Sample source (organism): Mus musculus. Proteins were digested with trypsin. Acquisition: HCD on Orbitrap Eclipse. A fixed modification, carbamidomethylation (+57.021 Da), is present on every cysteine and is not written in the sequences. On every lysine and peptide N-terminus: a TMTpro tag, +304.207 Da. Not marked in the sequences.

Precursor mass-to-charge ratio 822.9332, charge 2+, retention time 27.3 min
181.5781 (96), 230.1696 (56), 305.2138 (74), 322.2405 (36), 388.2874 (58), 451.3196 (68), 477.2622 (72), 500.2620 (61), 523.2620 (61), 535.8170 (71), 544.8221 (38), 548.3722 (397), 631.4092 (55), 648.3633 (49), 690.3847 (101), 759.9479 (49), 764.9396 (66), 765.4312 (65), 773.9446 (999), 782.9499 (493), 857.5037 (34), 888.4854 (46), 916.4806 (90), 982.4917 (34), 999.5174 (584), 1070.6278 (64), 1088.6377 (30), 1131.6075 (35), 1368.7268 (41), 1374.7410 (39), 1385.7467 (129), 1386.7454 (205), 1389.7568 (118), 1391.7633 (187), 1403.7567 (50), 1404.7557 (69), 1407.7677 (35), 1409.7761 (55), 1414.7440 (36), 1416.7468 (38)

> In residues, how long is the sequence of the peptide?
The peptide has 9 residues.

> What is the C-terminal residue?
Lysine (K)

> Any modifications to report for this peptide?
Yes, this peptide carries phosphorylation on T7.

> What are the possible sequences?
GDGRPET(ph)PK
Match confidence: 99%

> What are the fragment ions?
305.2138 (tag ion), 451.3196 (y1), 477.2622 (b2), 500.2620 (b7-H3PO4 2+), 535.8170 (y7-H3PO4 2+), 548.3722 (y2), 631.4092 (y3-H3PO4), 690.3847 (b4), 773.9446 (precursor-H3PO4 2+), 857.5037 (y5-H3PO4), 888.4854 (a6), 916.4806 (b6), 999.5174 (b7-H3PO4), 1070.6278 (y7-H3PO4)